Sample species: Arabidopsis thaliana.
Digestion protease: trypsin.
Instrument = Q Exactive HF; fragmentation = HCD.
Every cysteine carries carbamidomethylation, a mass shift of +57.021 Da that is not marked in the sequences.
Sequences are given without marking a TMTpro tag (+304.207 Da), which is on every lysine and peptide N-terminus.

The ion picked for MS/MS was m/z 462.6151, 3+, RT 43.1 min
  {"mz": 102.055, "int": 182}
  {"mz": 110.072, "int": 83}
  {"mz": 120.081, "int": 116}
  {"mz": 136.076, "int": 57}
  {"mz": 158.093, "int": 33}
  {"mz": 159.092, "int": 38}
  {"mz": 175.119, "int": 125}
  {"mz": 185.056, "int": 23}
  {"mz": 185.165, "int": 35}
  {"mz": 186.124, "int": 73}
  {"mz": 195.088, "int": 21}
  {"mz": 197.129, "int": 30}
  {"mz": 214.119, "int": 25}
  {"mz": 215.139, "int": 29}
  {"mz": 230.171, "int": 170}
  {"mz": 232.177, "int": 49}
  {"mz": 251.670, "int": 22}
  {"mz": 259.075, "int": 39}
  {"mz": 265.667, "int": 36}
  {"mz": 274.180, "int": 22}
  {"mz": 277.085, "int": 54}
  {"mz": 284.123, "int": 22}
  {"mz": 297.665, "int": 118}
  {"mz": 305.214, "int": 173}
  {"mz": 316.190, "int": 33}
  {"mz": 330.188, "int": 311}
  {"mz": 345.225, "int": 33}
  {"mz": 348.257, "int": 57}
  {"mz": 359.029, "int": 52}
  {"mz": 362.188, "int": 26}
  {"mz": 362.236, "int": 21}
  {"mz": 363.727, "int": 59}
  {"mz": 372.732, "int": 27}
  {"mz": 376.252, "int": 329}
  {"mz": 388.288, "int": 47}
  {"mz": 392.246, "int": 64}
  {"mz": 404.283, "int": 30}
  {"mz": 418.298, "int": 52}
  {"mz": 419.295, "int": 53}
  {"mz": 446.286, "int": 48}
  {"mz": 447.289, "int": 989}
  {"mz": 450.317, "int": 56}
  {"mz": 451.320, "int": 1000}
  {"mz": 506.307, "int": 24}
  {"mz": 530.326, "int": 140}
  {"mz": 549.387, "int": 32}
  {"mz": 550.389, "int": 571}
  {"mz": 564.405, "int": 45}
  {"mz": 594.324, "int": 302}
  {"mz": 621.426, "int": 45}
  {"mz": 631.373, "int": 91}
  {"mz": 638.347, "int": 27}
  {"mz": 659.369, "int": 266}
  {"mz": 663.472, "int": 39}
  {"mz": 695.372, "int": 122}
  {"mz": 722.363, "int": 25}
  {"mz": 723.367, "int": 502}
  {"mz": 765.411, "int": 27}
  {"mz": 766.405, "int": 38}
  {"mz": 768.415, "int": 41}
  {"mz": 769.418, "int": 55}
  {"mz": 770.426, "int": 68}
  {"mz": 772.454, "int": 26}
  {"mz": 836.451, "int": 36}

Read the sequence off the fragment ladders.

For precursor m/z 462.6151 and charge 3+: neutral mass 1384.823 Da.

y ions in order from the C-terminus, measured from water plus a proton (19.018):
y1 451.320: +432.302 = K(+304.21)
y2 550.389: +99.069 = V
y3 663.472: +113.083 = L/I
Interval from the last y ion to the full peptide (MH+): 722.36 = an unassigned stretch

b ladder from the N-terminus, baseline proton = 1.007:
b1 376.252: +375.245 = A with the terminal +304.21
b2 447.289: +71.037 = A
b3 594.324: +147.035 = M(+15.99)
b4 723.367: +129.043 = E
b5 836.451: +113.084 = L/I
The gap from the last b ion to the whole peptide (MH+, less water) is 531.37, which corresponds to tentatively K(+304.21) + V, order unknown

The match is the peptide AAM[Oxidation]ELVK. Its calculated mass is 1384.825 Da. The ladders do not distinguish L from I.

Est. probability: 99%
Annotated peaks:
imm E	102.055
internal-M[Oxidation]E-H2O	259.075
internal-M[Oxidation]E	277.085
cleaved tag	305.214
a1	348.257
b1	376.252
a2	419.295
b2	447.289
y1	451.320
b3-CH4SO	530.326
y2	550.389
b3	594.324
b4-CH4SO	659.369
y3	663.472
a4	695.372
b4	723.367
b5-CH4SO	772.454
b5	836.451